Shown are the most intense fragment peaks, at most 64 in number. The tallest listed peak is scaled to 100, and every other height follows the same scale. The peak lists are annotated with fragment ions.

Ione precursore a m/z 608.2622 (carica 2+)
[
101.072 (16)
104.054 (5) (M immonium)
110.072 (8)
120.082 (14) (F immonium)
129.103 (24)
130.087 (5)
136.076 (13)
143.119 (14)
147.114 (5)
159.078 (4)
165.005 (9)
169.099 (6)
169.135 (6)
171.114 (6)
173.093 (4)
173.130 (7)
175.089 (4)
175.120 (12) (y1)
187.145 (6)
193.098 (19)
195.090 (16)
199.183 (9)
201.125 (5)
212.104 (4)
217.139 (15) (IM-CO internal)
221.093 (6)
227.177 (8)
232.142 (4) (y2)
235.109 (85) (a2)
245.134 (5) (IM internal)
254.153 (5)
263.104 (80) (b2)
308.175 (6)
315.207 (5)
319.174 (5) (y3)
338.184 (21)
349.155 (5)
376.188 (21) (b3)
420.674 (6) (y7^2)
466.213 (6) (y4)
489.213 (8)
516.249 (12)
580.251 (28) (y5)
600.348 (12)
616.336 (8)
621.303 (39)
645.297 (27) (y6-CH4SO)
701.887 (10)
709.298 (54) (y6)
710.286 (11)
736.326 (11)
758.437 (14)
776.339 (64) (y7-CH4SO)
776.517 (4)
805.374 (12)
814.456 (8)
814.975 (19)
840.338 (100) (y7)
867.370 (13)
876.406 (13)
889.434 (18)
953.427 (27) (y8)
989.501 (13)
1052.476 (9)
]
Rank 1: DFIMENM[Oxidation]SGR
Probability: 0.99
Lower-ranked matches: nothing close
PTMs: oxidation on M7
Theoretical neutral mass: 1214.5060 Da
Error: +3.2 ppm
Precursor neutral mass: 1214.510 Da
Stretches of unproven order: D1-F2

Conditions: The sample: material: cells; genotype: wild type; treatment: electron donor: methanol; dose: 20 mM; medium: sulfate basal medium with cobalt and vitamin B12; time: mid-exponential phase. Enzyme: trypsin. MS/MS on Orbitrap Exploris 480, fragmentation by HCD.